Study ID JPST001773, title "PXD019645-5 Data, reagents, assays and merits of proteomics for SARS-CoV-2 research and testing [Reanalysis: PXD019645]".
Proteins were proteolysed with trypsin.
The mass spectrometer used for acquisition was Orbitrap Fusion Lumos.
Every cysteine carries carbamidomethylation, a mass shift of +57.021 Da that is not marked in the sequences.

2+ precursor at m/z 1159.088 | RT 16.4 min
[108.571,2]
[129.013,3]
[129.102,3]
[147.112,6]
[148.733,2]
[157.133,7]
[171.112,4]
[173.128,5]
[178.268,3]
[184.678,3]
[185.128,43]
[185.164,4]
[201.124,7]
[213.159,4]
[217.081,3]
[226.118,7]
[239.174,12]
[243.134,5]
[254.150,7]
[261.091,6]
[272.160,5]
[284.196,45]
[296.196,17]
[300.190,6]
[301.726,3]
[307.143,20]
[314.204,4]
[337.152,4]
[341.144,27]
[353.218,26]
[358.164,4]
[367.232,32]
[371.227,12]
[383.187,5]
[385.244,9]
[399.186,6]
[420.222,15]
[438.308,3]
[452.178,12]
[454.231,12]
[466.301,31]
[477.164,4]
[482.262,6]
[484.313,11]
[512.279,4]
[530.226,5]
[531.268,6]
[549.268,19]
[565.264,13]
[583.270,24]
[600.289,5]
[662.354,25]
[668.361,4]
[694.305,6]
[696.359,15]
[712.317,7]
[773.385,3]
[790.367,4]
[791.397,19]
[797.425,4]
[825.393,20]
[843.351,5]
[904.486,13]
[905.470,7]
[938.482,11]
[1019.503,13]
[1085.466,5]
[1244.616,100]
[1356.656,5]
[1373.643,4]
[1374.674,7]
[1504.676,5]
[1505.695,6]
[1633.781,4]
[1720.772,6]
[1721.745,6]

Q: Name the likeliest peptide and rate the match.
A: IAVLSLSEMEPQDLELELCK
Confidence in the match: fairly high

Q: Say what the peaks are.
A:
1244.616  y10
284.196  b3
185.128  b2
466.301  b5-18
341.144  int. PQD
662.354  y5
583.270  int. PQDLE
307.143  y2
549.268  y4
791.397  y6
296.196  int. LSL-18
696.359  int. PQDLEL
420.222  y3
1019.503  y8
904.486  y7
371.227  int. AVLS
454.231  int. PQDL
484.313  b5
201.124  int. LS
226.118  int. PQ
157.133  a2
1720.772  y14
300.190  int. VLS
261.091  int. EM
147.112  y1
173.128  int. LS-28
243.134  int. LE
171.112  int. AV
213.159  int. VL
185.164  int. VL-28
477.164  int. SEME
314.204  int. LSL
217.081  int. SE
773.385  y6-18
129.102  y1-18

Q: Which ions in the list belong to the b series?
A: b2, b3 and b5.

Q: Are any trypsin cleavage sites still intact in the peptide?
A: The peptide contains none.

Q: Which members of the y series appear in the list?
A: y1, y2, y3, y4, y5, y6, y7, y8, y10 and y14.